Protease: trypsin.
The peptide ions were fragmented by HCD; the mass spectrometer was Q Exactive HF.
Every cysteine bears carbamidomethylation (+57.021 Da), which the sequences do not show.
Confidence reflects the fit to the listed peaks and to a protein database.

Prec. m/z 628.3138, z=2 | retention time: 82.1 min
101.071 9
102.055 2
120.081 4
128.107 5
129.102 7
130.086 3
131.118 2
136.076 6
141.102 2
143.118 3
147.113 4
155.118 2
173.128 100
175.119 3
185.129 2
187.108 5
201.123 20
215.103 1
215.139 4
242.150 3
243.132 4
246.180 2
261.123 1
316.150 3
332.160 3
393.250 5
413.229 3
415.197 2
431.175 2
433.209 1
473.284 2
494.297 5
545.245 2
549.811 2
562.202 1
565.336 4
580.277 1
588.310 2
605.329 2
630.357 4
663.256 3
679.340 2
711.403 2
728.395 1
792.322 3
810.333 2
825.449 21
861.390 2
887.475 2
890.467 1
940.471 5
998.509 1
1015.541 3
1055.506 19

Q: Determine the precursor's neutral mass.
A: Multiplying (m/z − 1.00728) by 2 gives a neutral mass of 1254.613 Da.

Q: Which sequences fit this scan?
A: TVDDPYATFVK
Estimated probability: 99%
Alternatives: none

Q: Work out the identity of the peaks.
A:
  147.11 y1
  246.18 y2
  393.25 y3
  494.30 y4
  565.34 y5
  728.40 y6
  825.45 y7
  413.23 y7++
  940.47 y8
  1055.51 y9
  201.12 b2
  316.15 b3
  431.18 b4
  129.10 y1-H2O
  130.09 y1-NH3
  173.13 a2
  187.11 int VD-CO
  215.10 int VD
  261.12 int PY
  332.16 int PYA
  433.21 int PYAT
  580.28 int PYATF
  679.34 int PYATFV
  120.08 immonium F
  136.08 immonium Y

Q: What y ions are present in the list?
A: y1, y2, y3, y4, y5, y6, y7, y8 and y9.

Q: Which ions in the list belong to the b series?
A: b2, b3 and b4.

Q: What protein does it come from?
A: Cofilin-1 (CFL1, P23528), residues 63 to 73.